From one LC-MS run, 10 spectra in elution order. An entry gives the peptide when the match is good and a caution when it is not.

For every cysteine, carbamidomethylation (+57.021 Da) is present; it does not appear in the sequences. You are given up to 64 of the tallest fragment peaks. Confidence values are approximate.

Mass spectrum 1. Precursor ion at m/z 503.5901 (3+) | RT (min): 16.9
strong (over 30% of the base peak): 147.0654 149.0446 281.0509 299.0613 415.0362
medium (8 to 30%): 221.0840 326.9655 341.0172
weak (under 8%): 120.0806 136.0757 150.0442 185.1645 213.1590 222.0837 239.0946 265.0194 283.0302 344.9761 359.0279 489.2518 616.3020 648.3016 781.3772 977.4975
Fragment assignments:
- 781.3772: y7
- 977.4975: y9 +PV
- 489.2518: y9++
- 648.3016: y13++
- 213.1590: b2 +IV
- 616.3020: y13-CH4SO++
- 185.1645: a2
- 120.0806: immonium F
Best hit: IVGGGM(ox)PVGCFGGKR isolated at M+1, probability 0.60
Neutral mass: 1507.748 Da (M+1 peak)

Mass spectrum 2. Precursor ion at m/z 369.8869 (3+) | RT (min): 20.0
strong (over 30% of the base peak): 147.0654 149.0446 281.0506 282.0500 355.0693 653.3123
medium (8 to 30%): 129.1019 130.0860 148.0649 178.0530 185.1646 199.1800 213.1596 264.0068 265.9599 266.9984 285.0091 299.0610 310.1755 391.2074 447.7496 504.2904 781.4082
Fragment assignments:
- 310.1755: y2 +YK
- 653.3123: y5 +DDL
- 781.4082: y6 +K
- 391.2074: y6++
- 447.7496: y7++ +L
- 504.2904: y8++ +L
- 213.1596: b2 +VL
- 129.1019: y1-H2O
- 130.0860: y1-NH3
- 185.1646: a2
Best hit: VLLKDDLYK isolated at M+1, probability 0.99
Bonds covered: 5 of 8
Neutral mass: 1106.639 Da (M+1 peak)

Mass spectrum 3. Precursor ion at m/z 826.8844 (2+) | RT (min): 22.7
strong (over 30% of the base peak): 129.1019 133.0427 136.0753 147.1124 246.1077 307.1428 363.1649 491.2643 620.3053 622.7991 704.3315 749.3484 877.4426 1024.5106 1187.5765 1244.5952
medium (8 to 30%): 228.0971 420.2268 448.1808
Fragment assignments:
- 147.1124: y1 +K
- 307.1428: y2 +C
- 420.2268: y3 +L
- 491.2643: y4 +A
- 620.3053: y5 +E
- 749.3484: y6 +E
- 877.4426: y7 +K
- 1024.5106: y8 +F
- 1187.5765: y9 +Y
- 1244.5952: y10 +G
- 622.7991: y10++
- 704.3315: y11++ +Y
- 246.1077: b3 +SGT
- 129.1019: y1-H2O
- 228.0971: b3-H2O
- 448.1808: b5-H2O
- 133.0427: immonium C(cam)
- 136.0753: immonium Y
Best hit: SGTYGYFKEEALCK, probability 0.99
Bonds covered: 11 of 13
Neutral mass: 1651.754 Da
Cleavage: one end was not made by the enzyme

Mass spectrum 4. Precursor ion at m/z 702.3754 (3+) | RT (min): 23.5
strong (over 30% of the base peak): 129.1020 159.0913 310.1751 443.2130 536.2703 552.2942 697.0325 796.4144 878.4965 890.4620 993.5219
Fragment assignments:
- 310.1751: y2 +YK
- 536.2703: y4 +PE
- 878.4965: y7 +LTK
- 993.5219: y8 +D
- 129.1020: y1-H2O
- 552.2942: y9-H2O++
- 159.0913: immonium W
Best hit: QGLSKPVSWQDLTKPEYK isolated at M+1, probability 0.60
Neutral mass: 2104.104 Da (M+1 peak)

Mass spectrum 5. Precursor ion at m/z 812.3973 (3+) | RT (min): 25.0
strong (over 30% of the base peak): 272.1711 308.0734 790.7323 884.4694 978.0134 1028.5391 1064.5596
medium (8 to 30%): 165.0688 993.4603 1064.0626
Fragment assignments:
- 978.0134: y17++
- 1028.5391: y18++ +T
- 1064.0626: y19++ +A
- 308.0734: b2 +M(ox)C
- 790.7323: precursor-CH4SO+++
- 1064.5596: y19++ iso1
Best hit: M(ox)CATGHRPICQDTGIVTVFVR isolated at M+1, probability 0.60
Neutral mass: 2434.170 Da (M+1 peak)

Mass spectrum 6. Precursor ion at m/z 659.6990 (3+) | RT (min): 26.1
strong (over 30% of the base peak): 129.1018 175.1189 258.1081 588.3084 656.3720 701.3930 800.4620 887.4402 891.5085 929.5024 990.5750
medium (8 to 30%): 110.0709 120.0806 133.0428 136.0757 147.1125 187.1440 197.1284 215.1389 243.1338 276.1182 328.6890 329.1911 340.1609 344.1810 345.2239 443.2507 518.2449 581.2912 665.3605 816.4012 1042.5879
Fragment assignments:
- 147.1125: y1 +K
- 656.3720: y7
- 328.6890: y7++
- 816.4012: y8 +C
- 887.4402: y9 +A
- 891.5085: b8
- 990.5750: b9 +V
- 129.1018: y1-H2O
- 340.1609: PGNA internal
- 110.0709: immonium H
- 120.0806: immonium F
- 133.0428: immonium C(cam)
- 329.1911: y7++ iso1
Best hit: LLSHPFPVVVACPGNAVAK isolated at M+1, probability 0.90
Bonds covered: 6 of 18
Neutral mass: 1976.075 Da (M+1 peak)

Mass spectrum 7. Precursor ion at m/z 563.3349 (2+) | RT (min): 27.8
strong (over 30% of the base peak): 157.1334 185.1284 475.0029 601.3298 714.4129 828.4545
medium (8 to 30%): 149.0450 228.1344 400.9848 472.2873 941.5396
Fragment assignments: no ion series assigned
Best hit: no confident match
Neutral mass: 1124.655 Da

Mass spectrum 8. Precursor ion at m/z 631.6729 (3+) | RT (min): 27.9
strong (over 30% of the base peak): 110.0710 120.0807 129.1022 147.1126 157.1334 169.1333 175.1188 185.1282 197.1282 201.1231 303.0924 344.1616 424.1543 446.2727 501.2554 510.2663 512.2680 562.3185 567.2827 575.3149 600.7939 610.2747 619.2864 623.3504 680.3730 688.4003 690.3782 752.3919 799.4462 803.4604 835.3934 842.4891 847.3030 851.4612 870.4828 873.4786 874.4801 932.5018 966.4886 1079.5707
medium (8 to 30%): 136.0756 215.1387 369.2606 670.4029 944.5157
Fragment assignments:
- 175.1188: y1 +R
- 446.2727: y4 +GIT
- 575.3149: y5 +E
- 688.4003: y6 +L
- 873.4786: y9 +GGA
- 944.5157: y10 +A
- 835.3934: b8
- 510.2663: b10++ +LA
- 567.2827: b12++ +GG
- 851.4612: y17-H2O++
- 501.2554: b10-H2O++
- 110.0710: immonium H
- 874.4801: y9 iso1
Best hit: DGVLHTPDLAGGALEGITR isolated at M+1, probability 0.90
Bonds covered: 8 of 18
Neutral mass: 1891.997 Da (M+1 peak)
Probably mixed in: RLVPGFEAPVM(ox)LAYSAR, 3+, precursor 631.67. Ions: b3 369.2606, b6 670.4029, y6 680.3730, b7 799.4462, b8 870.4828

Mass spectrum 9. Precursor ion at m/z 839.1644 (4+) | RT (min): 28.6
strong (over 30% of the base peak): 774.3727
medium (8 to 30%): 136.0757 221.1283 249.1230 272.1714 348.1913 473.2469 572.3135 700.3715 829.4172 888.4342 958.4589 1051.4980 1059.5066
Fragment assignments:
- 272.1714: y2 +PR
- 473.2469: y4 +SN
- 572.3135: y5 +V
- 700.3715: y6 +Q
- 829.4172: y7 +E
- 958.4589: y8 +E
- 1059.5066: y9 +T
- 888.4342: b9
- 1051.4980: b10 +Y
- 348.1913: AYL internal
- 136.0757: immonium Y
Best hit: FVGHAAAYAYLAM(ox)QDAIKDAGLTEEQVSNPR isolated at M+1, probability 0.80; alternatively FVGHAAAYAYLAMQDAIKDSGLTEEQVSNPR isolated at M+1, probability 0.05
Another sequence also explains some of the peaks.
Neutral mass: 3352.628 Da (M+1 peak)

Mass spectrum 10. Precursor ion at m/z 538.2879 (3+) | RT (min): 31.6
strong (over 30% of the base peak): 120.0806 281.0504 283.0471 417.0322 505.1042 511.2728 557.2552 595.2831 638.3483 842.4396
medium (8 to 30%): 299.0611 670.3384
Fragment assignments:
- 638.3483: y6
- 842.4396: y8 +GF
- 557.2552: b6
- 670.3384: b7 +L
- 120.0806: immonium F
Best hit: AGDDVVLVGFGTFSVK isolated at M+2, probability 0.90
Bonds covered: 4 of 15
Neutral mass: 1611.842 Da (M+2 peak)

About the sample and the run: Sample conditions: material: biological traces on historical clothing; extract: SDS-PAGE single band, trypsin digest. The protease here was trypsin. The peptides were measured on Orbitrap Astral.